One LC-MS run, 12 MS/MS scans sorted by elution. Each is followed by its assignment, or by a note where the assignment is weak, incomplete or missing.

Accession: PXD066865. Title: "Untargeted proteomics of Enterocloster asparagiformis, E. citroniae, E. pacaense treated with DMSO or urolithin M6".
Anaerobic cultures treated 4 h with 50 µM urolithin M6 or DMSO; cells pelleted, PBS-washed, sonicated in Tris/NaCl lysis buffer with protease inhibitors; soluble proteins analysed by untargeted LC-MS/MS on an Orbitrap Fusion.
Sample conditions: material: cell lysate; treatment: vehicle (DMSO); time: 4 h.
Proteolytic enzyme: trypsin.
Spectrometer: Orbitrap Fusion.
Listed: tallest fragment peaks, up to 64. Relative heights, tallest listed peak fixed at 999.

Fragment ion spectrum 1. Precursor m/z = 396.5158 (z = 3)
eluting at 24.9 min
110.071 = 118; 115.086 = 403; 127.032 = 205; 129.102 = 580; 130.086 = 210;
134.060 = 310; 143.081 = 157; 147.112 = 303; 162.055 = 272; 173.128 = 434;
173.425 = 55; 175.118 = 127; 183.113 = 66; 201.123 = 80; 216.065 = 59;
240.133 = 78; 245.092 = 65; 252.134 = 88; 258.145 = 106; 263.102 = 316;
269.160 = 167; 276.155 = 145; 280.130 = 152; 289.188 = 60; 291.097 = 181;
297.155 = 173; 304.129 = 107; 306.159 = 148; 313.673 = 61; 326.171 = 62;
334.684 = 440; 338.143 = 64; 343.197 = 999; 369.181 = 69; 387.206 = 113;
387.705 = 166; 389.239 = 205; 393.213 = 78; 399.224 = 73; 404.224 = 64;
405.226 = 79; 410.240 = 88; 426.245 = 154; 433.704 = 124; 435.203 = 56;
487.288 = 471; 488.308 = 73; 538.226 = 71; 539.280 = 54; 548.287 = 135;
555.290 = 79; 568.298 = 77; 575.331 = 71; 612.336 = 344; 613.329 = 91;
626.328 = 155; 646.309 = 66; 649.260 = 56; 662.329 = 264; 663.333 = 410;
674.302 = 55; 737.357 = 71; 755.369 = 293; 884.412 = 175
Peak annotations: no assignments
Proposed sequence: not identified

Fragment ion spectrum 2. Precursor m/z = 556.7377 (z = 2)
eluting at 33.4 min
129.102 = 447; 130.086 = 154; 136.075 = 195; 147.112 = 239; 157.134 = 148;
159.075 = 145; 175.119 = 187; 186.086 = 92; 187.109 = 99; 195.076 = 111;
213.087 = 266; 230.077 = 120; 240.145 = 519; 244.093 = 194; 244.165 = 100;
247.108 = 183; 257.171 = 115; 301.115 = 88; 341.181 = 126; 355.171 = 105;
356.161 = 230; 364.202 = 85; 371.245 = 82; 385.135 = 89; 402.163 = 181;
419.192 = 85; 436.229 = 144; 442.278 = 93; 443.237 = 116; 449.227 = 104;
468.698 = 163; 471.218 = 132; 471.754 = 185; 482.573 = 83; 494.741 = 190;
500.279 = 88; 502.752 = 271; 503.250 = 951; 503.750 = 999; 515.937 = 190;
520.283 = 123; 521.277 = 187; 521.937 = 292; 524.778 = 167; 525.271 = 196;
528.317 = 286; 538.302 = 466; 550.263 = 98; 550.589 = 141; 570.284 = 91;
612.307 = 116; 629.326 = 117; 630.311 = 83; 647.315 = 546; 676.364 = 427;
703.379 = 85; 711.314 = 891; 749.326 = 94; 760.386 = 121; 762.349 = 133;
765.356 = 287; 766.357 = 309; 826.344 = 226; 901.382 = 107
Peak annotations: [(136.075, "imm. Y"), (159.075, "b2"), (175.119, "y1"), (356.161, "y5(2+)"), (385.135, "b4-NH3"), (402.163, "b4"), (468.698, "y7-H2O(2+)"), (550.263, "y4-CH4SO"), (647.315, "y5-CH4SO"), (711.314, "y5"), (826.344, "y6")]
Proposed sequence: TGQDPEYM[Oxidation]R
Certainty: 60%

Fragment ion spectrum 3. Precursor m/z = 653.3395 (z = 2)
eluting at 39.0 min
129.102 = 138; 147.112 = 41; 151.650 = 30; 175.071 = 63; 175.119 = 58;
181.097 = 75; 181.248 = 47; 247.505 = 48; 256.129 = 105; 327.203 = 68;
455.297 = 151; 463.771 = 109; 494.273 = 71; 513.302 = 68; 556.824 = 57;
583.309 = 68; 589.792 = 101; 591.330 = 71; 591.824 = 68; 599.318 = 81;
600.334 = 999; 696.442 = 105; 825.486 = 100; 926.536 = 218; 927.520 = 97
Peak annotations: no assignments
Proposed sequence: no peptide assigned

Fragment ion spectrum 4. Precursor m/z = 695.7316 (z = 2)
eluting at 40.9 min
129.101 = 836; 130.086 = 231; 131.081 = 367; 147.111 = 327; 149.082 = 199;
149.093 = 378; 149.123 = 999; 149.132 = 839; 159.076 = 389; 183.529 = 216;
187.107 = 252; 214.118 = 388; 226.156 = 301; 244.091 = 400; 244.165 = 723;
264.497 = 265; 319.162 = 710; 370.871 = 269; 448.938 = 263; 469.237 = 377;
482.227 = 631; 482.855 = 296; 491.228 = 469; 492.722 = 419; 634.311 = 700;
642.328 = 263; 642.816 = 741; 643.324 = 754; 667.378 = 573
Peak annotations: no assignments
Proposed sequence: not identified

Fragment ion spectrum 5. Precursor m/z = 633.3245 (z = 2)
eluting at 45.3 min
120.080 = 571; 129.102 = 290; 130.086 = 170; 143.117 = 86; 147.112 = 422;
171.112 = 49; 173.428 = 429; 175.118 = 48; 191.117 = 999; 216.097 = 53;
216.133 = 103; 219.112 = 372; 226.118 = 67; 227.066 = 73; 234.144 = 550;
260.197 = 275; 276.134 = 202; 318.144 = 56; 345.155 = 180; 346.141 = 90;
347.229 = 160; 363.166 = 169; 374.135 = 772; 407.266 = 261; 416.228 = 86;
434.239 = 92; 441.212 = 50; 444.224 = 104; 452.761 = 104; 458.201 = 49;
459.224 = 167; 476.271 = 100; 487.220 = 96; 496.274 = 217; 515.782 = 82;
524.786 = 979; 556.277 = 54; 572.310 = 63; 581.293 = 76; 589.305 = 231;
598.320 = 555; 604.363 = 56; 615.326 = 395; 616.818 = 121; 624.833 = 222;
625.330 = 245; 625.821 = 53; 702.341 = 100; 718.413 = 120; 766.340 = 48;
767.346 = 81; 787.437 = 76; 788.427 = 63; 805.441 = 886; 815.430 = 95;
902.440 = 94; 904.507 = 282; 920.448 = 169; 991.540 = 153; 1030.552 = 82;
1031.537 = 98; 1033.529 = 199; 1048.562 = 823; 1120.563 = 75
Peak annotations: no assignments
Proposed sequence: no confident match
Part of the spectrum fits: AFGSVSNKEISK [z=2] - y1 147.112, b2 219.112, y2 234.144, b3 276.134, y3 347.229, b4 363.166, y4 476.271, y5 604.363, y6 718.413, y7 805.441, y8 904.507, b9 920.448, y9 991.540, b10 1033.529, y10 1048.562, b11 1120.563

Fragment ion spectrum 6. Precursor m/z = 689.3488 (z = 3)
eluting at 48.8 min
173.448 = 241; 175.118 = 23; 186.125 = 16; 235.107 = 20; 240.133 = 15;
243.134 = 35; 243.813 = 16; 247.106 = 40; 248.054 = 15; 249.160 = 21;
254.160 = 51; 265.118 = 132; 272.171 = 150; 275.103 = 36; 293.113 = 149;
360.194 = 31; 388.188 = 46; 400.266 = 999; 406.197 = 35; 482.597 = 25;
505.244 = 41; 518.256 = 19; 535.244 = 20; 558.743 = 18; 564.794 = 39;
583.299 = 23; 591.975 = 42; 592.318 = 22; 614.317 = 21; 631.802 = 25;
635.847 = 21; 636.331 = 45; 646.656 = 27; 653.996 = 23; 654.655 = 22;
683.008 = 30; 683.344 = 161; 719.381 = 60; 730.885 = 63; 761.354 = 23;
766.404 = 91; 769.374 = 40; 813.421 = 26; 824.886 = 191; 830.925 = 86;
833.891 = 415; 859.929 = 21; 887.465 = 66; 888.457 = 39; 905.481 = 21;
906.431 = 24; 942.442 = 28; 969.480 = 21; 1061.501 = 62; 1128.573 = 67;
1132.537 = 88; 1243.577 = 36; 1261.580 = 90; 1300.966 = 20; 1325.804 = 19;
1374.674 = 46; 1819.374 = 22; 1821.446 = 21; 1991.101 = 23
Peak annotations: [(175.118, "y1"), (240.133, "internal PAA"), (254.160, "b2"), (272.171, "y2"), (400.266, "y3"), (505.244, "b10(2+)"), (683.344, "precursor-H2O(3+)"), (766.404, "b7"), (824.886, "b16-H2O(2+)"), (833.891, "b16(2+)")]
Proposed sequence: RPRSGPDDAGM[Oxidation]DRPAAKPR
Certainty: 30%

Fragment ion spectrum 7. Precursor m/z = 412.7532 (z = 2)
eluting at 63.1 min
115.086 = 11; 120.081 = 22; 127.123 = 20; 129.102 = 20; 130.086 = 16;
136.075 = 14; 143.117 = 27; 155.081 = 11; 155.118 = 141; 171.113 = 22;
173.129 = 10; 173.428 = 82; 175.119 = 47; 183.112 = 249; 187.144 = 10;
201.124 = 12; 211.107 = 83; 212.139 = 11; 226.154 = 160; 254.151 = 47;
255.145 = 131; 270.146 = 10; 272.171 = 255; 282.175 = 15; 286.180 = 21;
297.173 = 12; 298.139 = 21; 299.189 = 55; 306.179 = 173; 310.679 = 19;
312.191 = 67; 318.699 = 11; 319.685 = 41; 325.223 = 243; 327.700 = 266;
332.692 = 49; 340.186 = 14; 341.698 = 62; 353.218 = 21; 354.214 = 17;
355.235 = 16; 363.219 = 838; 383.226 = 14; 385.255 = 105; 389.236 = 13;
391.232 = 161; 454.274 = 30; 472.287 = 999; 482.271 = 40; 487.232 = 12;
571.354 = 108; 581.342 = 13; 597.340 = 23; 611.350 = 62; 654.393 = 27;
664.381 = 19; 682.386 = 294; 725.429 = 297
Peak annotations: no assignments
Proposed sequence: none found

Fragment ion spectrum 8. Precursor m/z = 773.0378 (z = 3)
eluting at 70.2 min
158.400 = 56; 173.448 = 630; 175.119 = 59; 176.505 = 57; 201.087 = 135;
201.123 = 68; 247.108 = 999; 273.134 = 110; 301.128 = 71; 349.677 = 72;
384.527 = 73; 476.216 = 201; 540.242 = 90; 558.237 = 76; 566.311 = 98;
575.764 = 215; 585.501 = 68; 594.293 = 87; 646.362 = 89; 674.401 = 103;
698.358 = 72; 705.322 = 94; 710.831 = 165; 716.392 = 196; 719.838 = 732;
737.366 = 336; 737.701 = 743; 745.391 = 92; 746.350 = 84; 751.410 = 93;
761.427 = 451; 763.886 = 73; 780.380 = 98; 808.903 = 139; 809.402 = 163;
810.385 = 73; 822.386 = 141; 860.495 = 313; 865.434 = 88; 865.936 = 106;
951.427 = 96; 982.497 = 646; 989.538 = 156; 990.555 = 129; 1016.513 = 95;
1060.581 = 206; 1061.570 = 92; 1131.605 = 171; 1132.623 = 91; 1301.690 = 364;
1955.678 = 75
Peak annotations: no assignments
Proposed sequence: no peptide assigned

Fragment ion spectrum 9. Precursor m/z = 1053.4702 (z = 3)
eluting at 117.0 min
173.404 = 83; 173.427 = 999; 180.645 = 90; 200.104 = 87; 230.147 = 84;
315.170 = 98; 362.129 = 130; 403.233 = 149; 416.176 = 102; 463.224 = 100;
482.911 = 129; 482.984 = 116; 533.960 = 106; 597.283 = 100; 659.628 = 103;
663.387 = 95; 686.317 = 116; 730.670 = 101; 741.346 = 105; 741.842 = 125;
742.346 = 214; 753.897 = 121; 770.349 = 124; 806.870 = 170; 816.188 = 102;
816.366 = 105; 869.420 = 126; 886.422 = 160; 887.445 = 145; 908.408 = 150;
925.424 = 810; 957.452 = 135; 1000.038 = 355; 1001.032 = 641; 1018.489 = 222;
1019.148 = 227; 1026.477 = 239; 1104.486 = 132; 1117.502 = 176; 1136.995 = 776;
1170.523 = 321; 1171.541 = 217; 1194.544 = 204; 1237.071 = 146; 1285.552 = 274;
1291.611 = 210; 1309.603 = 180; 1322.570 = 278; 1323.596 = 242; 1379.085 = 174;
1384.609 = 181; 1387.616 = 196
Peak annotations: no assignments
Proposed sequence: no confident match

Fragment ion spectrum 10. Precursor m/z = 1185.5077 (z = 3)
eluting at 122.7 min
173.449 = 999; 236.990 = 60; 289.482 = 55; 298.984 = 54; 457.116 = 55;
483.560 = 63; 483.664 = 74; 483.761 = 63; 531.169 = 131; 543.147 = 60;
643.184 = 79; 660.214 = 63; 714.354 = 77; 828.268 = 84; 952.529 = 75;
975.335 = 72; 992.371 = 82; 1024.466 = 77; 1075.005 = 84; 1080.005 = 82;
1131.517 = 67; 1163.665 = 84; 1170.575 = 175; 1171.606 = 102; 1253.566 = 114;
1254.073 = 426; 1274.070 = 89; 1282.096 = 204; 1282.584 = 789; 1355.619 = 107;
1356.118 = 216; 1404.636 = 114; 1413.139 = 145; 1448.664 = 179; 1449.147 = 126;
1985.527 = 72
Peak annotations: [(531.169, "b5"), (643.184, "b6-NH3"), (660.214, "b6"), (828.268, "b8-NH3"), (975.335, "b9-NH3"), (992.371, "b9"), (1131.517, "y19(2+)"), (1170.575, "y9"), (1253.566, "y21(2+)"), (1282.096, "y22(2+)"), (1355.619, "y23(2+)"), (1356.118, "y23(2+) isotope")]
Proposed sequence: ADDNDEANFGPFDTEDDFLANAPKYESQQYK
Certainty: 60%

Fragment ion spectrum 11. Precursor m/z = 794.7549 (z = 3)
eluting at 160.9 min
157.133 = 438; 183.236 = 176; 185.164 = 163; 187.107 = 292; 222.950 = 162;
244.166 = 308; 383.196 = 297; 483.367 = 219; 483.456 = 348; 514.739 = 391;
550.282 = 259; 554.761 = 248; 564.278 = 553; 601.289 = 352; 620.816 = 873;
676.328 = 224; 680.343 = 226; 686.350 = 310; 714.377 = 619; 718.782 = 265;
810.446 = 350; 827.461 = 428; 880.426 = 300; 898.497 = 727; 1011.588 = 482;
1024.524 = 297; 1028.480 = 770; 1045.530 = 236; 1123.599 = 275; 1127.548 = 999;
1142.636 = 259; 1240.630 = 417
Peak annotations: [(187.107, "y3(2+)"), (244.166, "y2"), (514.739, "b9(2+)"), (564.278, "b10(2+)"), (601.289, "y5"), (620.816, "b11(2+)"), (686.350, "b12(2+)"), (714.377, "y6"), (810.446, "y7-NH3"), (827.461, "y7"), (898.497, "y8"), (1011.588, "y9"), (1028.480, "b9"), (1127.548, "b10"), (1142.636, "y10"), (1240.630, "b11")]
Proposed sequence: HTQLQDTFGVIMLALINNEPK
Certainty: 50%
Could also be: HTQLQDTFGVIMLALIDNQPK (confidence 45%)

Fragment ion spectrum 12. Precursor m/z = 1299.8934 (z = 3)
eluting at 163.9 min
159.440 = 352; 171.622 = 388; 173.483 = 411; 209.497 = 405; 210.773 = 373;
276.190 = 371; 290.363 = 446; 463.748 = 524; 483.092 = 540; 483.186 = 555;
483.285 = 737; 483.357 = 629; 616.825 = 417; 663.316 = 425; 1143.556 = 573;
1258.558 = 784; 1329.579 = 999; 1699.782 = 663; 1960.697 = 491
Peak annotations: no assignments
Proposed sequence: none found